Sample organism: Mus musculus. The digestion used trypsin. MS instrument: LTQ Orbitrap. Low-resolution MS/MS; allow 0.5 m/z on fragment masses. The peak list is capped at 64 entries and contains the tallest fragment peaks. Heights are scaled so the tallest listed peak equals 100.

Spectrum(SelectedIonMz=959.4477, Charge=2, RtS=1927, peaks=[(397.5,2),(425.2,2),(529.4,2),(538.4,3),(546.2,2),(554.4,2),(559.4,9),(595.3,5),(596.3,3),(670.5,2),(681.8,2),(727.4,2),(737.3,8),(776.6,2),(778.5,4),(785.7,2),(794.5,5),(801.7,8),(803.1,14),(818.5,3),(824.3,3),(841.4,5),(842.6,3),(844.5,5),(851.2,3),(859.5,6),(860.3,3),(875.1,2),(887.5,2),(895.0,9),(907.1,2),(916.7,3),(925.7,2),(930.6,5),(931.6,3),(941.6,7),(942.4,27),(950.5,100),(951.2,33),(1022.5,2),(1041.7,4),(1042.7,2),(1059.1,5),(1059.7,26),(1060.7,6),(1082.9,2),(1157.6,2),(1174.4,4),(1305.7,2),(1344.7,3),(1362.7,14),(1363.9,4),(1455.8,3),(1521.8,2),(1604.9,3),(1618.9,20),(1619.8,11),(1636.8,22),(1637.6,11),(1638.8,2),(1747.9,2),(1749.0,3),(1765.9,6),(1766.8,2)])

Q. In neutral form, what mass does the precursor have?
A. The expression (m/z − 1.00728) × 2 evaluates to 1916.881 Da.

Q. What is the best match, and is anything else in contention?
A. EAINQGMDEELER[+6.0201]DEK[+6.0201] - 0.99

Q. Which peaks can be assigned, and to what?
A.
538.4 → b5-H2O
559.4 → y4
595.3 → b6-H2O
670.5 → y5-H2O
681.8 → y11²⁺
727.4 → b7-NH3
801.7 → y6
803.1 → y13²⁺
841.4 → b8-H2O
842.6 → b8-H2O isotope
859.5 → b8
860.3 → b8 isotope
895.0 → y15²⁺
930.6 → y7
931.6 → y7 isotope
950.5 → prec-H2O²⁺
1041.7 → y8-H2O
1042.7 → y8-H2O isotope
1059.7 → y8
1060.7 → y8 isotope
1157.6 → y9-NH3
1305.7 → y10
1344.7 → y11-H2O
1362.7 → y11
1521.8 → b13
1604.9 → y13
1618.9 → b14-H2O
1619.8 → b14-H2O isotope
1636.8 → b14
1637.6 → b14 isotope
1747.9 → b15-H2O
1765.9 → b15
1766.8 → b15 isotope

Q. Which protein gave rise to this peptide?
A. Pyruvate dehydrogenase E1 component subunit beta, mitochondrial (Pdhb, Q9D051), residues 37 to 52.

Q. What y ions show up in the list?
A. y4, y6, y7, y8, y10, y11, y13 and y15.

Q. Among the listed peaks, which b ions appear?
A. b8, b13, b14 and b15.